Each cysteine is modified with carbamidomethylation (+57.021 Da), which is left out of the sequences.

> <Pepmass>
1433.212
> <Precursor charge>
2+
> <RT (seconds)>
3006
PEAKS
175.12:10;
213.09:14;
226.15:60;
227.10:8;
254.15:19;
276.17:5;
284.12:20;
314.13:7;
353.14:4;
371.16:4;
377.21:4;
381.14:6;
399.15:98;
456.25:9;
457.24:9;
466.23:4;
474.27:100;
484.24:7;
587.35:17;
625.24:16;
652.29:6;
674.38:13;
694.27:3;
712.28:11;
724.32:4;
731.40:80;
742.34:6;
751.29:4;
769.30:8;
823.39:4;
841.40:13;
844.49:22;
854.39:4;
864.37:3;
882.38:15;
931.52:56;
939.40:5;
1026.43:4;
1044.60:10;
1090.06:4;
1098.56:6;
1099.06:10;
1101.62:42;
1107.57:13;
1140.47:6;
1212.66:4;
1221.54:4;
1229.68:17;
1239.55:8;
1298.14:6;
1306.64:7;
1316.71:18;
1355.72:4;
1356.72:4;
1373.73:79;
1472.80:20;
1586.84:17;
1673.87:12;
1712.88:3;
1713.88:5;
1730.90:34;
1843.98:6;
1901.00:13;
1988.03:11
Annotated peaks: {"y1": 175.12, "int PD": 213.09, "a2": 226.15, "int PE": 227.10, "b2": 254.15, "y2": 276.17, "int PDA": 284.12, "int PES": 314.13, "int PESG": 371.16, "y3": 377.21, "int PDAD": 399.15, "y4-NH3": 457.24, "b4": 466.23, "y4": 474.27, "int PESGL": 484.24, "y5": 587.35, "int PDADPE": 625.24, "b6": 652.29, "y6": 674.38, "y7": 731.40, "y8": 844.49, "y9": 931.52, "y10": 1044.60, "y23-H2O^2+": 1098.56, "y23-NH3^2+": 1099.06, "y11": 1101.62, "y23^2+": 1107.57, "y12-NH3": 1212.66, "y12": 1229.68, "y27-NH3^2+": 1298.14, "y27^2+": 1306.64, "y13": 1316.71, "y14-H2O": 1355.72, "y14-NH3": 1356.72, "y14": 1373.73, "y15": 1472.80, "y16": 1586.84, "y17": 1673.87, "y18-H2O": 1712.88, "y18-NH3": 1713.88, "y18": 1730.90, "y19": 1843.98, "y20": 1901.00, "y21": 1988.03}
Call: (+26.02)-NIPDADPESGLGSNVGSQGLSIGSLPTTR
Certainty: leaning
Observed mass: 2864.409 Da

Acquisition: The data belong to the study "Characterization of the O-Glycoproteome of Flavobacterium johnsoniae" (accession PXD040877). The specimen is from Flavobacterium johnsoniae UW101. Sample conditions: strain: UW101; extract: SDS-PAGE gel bands, trypsin digest. Cleavage enzyme: trypsin. Measurements were performed with Orbitrap Fusion Lumos as the instrument.